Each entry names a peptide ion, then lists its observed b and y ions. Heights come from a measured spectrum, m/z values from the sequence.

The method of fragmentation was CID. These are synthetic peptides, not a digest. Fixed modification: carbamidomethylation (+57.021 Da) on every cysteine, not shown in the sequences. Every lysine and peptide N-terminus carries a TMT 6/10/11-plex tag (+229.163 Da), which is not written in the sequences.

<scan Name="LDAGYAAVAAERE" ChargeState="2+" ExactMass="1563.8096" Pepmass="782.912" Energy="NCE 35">
<masses>304.162 343.254 433.204 458.281 504.241 529.318 575.278 586.340 674.347 709.385 745.384 749.403 816.421 820.440 891.477 979.484 990.546 1036.506 1061.583 1107.543 1132.620 1222.570 1261.663</masses>
<heights>11.0 17.0 2.0 100.0 4.0 14.0 11.0 16.0 9.0 42.0 12.0 25.0 17.0 26.0 43.0 12.0 28.0 23.0 19.0 93.0 8.0 30.0 12.0</heights>
<ann>"y2" "b1" "y3" "b2" "y4" "b3" "y5" "b4" "y6" "b12^2" "y7" "b5" "y8" "b6" "b7" "y9" "b8" "y10" "b9" "y11" "b10" "y12" "b11"</ann>
</scan>

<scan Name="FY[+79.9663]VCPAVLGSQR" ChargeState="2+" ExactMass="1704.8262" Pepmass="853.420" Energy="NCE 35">
<masses>303.178 330.195 365.714 377.239 390.210 447.231 560.315 620.268 659.383 665.305 719.337 730.421 827.473 879.367 976.420 987.504 1047.457 1086.572 1146.526 1259.610 1316.631 1329.602 1403.663 1531.722</masses>
<heights>3.0 2.0 2.0 34.0 4.0 40.0 60.0 31.0 30.0 2.0 39.0 8.0 100.0 58.0 5.0 56.0 40.0 34.0 78.0 53.0 11.0 25.0 2.0 17.0</heights>
<ann>"y2" "y6^2" "y7^2" "b1" "y3" "y4" "y5" "b2" "y6" "y11^2" "b3" "y7" "y8" "b4" "b5" "y9" "b6" "y10" "b7" "b8" "b9" "y11" "b10" "b11"</ann>
</scan>

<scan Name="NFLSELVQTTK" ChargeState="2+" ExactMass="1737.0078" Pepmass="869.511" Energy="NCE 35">
<masses>344.213 376.276 459.795 477.323 491.282 578.371 604.366 691.398 706.430 805.498 820.440 918.582 933.524 1032.593 1047.625 1134.657 1160.651 1247.741 1261.699 1362.747 1394.809</masses>
<heights>27.0 41.0 2.0 38.0 54.0 56.0 65.0 32.0 97.0 74.0 84.0 58.0 100.0 94.0 34.0 80.0 51.0 44.0 19.0 10.0 25.0</heights>
<ann>"b1" "y1" "y6^2" "y2" "b2" "y3" "b3" "b4" "y4" "y5" "b5" "y6" "b6" "b7" "y7" "y8" "b8" "y9" "b9" "b10" "y10"</ann>
</scan>

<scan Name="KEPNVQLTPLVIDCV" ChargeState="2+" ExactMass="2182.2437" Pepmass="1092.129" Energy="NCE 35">
<masses>393.144 506.228 587.428 605.296 634.392 684.916 716.471 718.380 733.443 789.985 813.523 815.433 839.519 896.061 916.481 927.566 953.574 1026.635 1029.565 1033.590 1154.693 1157.623 1256.692 1267.777 1368.825 1370.735 1467.788 1578.962 1596.830 1678.030 1791.114 1906.141</masses>
<heights>2.0 4.0 11.0 5.0 31.0 95.0 24.0 2.0 6.0 80.0 1.0 41.0 100.0 37.0 15.0 10.0 83.0 20.0 6.0 29.0 23.0 3.0 2.0 41.0 92.0 3.0 6.0 11.0 1.0 8.0 1.0 2.0</heights>
<ann>"y3" "y4" "b1" "y5" "b7^2" "b8^2" "b2" "y6" "b9^2" "b10^2" "b3" "y7" "b11^2" "b12^2" "y8" "b4" "b13^2" "b5" "y9" "b14^2" "b6" "y10" "y11" "b7" "b8" "y12" "y13" "b10" "y14" "b11" "b12" "b13"</ann>
</scan>

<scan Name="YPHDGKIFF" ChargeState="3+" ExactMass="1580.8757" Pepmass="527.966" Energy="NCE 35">
<masses>166.086 313.155 314.176 371.690 393.234 400.200 478.276 490.286 578.829 595.332 627.345 635.371 708.906 840.518 955.545</masses>
<heights>5.6 33.3 72.2 100.0 33.3 27.8 50.0 33.3 55.5 16.7 55.5 55.5 11.1 27.8 27.8</heights>
<ann>"y1" "y2" "b3^2" "b4^2" "b1" "b5^2" "y6^2" "b2" "b6^2" "y8^2" "b3" "b7^2" "b8^2" "y5" "y6"</ann>
</scan>

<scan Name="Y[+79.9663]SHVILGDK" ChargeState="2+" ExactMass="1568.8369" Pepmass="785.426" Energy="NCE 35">
<masses>331.208 376.276 473.200 491.303 505.813 540.278 548.324 549.329 560.232 597.792 661.408 697.291 774.492 796.359 873.561 909.443 1010.620 1022.527 1079.549 1097.652 1194.576</masses>
<heights>2.0 100.0 16.0 9.0 2.0 2.0 41.0 12.0 8.0 2.0 39.0 25.0 35.0 21.0 15.0 33.0 9.0 29.0 9.0 14.0 81.0</heights>
<ann>"y4^2" "y1" "b1" "y2" "y7^2" "b7^2" "y3" "y8^2" "b2" "b8^2" "y4" "b3" "y5" "b4" "y6" "b5" "y7" "b6" "b7" "y8" "b8"</ann>
</scan>

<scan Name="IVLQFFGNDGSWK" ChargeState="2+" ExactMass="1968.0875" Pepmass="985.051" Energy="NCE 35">
<masses>343.254 376.276 442.323 555.407 562.355 649.387 683.465 706.409 707.851 821.435 830.534 935.478 977.602 992.500 1034.624 1139.568 1148.667 1263.693 1286.637 1320.715 1407.747 1414.695 1527.779 1593.826 1626.848</masses>
<heights>22.0 15.0 35.0 31.0 13.0 5.0 54.0 100.0 26.0 13.0 52.0 10.0 1.0 20.0 8.0 47.0 9.0 57.0 43.0 3.0 6.0 18.0 26.0 4.0 21.0</heights>
<ann>"b1" "y1" "b2" "b3" "y2" "y3" "b4" "y4" "y10^2" "y5" "b5" "y6" "b6" "y7" "b7" "y8" "b8" "b9" "y9" "b10" "b11" "y10" "y11" "b12" "y12"</ann>
</scan>

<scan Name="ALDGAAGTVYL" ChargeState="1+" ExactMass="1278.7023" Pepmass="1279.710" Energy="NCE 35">
<masses>414.291 529.318 586.340 657.377 728.414 785.435 886.483 979.509 985.552 1148.615</masses>
<heights>6.0 82.0 15.0 34.0 37.0 24.0 61.0 1.0 100.0 93.0</heights>
<ann>"b2" "b3" "b4" "b5" "b6" "b7" "b8" "y10" "b9" "b10"</ann>
</scan>

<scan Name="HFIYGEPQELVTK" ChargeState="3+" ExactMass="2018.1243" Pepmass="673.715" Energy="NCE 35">
<masses>288.700 376.276 477.323 488.758 514.298 522.319 537.284 576.392 586.840 601.314 615.351 627.382 665.835 689.476 696.882 722.377 771.911 790.445 818.518 822.435 847.466 946.577 976.509 1043.630</masses>
<heights>2.0 20.0 70.0 4.0 2.0 27.0 3.0 40.0 1.0 11.0 1.0 5.0 16.0 12.0 1.0 100.0 85.0 5.0 6.0 26.0 1.0 1.0 35.0 3.0</heights>
<ann>"y3^2" "y1" "y2" "b6^2" "b2" "y7^2" "b7^2" "y3" "y8^2" "b8^2" "y9^2" "b3" "b9^2" "y4" "y10^2" "b10^2" "b11^2" "b4" "y5" "b12^2" "b5" "y6" "b6" "y7"</ann>
</scan>